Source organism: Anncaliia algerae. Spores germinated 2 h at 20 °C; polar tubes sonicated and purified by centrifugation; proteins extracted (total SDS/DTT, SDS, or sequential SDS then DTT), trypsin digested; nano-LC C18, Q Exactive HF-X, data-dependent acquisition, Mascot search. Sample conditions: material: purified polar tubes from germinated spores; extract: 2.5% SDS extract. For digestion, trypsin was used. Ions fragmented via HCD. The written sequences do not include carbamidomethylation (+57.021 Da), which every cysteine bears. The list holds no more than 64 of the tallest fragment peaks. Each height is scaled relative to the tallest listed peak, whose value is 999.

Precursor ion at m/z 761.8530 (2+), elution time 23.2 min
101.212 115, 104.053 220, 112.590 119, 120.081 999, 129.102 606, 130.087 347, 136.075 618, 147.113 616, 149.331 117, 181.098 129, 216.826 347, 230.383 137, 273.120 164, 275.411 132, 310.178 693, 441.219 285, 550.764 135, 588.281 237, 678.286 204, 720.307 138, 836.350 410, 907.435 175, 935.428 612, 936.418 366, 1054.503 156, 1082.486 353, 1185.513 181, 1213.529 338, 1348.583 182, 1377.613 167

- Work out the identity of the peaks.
  104.053: immonium M | 120.081: immonium F | 129.102: y1-18 | 130.087: y1-17 | 136.075: immonium Y | 147.113: y1 | 310.178: y2 | 441.219: y3 | 588.281: y4 | 678.286: b5 | 836.350: b7 | 935.428: b8 | 1082.486: b9 | 1213.529: b10 | 1348.583: y11-18

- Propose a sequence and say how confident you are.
  * RNEYDSAVFMYK [99%]